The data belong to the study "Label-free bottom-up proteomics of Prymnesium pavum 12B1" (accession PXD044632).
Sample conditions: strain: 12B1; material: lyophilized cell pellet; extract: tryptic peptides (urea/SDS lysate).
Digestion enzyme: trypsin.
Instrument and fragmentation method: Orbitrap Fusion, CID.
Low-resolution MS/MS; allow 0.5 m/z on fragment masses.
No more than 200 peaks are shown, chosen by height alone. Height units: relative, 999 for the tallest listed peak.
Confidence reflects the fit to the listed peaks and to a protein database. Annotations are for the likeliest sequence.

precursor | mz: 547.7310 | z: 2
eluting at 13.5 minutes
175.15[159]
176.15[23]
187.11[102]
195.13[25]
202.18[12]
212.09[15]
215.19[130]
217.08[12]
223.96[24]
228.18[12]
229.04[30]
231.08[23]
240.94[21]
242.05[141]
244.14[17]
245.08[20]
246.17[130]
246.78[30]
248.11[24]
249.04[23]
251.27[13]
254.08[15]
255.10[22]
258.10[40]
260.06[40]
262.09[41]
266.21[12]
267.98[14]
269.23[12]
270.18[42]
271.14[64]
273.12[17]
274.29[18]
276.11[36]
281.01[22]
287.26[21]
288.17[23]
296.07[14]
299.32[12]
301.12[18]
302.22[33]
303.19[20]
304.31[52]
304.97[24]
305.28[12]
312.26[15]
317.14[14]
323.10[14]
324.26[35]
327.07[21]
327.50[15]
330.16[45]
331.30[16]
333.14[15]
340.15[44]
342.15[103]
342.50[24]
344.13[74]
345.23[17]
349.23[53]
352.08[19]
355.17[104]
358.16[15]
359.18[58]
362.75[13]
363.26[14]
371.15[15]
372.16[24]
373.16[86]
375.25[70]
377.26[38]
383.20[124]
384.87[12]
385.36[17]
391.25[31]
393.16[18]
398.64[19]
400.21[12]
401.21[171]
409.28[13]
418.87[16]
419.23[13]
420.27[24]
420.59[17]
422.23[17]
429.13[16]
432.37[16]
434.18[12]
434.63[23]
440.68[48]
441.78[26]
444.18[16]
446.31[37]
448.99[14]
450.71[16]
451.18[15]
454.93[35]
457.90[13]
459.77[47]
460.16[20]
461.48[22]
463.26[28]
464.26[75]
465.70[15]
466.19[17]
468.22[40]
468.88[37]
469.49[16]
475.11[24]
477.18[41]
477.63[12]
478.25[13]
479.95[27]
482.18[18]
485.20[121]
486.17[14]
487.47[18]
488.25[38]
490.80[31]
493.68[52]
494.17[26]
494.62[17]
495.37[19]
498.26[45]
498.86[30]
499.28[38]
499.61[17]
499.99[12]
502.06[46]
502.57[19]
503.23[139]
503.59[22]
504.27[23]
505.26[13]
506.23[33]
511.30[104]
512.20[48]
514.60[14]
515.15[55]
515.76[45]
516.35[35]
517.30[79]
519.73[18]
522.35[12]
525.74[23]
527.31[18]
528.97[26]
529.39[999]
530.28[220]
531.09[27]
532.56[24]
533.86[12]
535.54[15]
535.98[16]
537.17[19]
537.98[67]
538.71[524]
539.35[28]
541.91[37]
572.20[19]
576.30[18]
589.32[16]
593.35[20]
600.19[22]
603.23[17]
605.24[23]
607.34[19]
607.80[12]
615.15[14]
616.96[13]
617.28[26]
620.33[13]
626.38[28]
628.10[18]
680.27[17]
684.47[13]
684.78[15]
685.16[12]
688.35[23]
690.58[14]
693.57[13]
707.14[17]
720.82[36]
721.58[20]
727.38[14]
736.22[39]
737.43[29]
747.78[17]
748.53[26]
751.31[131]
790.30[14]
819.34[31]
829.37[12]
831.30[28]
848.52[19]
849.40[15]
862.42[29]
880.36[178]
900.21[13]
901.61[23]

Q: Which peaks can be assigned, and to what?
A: 175.15 is y1 +R | 276.11 is y2 +T | 391.25 is y3 +D | 751.31 is y7 | 880.36 is y8 +E | 215.19 is b2 +DV | 344.13 is b3 +E | 401.21 is b4 +G | 488.25 is b5 +S | 819.34 is b8 +DTD | 383.20 is b4-H2O | 187.11 is a2 | 373.16 is a4 or y3-H2O | 538.71 is p-H2O++

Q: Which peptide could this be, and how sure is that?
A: DVEGSDTDTR, 0.99

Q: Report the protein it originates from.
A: Importin N-terminal domain-containing protein (AB1Y20_005401, A0AB34J412), residues 386 to 395.

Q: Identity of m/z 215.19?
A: Ion: b2. m/z: 215.19. Corresponds to the first 2 residues (DV), charge 1+.

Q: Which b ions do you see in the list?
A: b2, b3, b4, b5 and b8.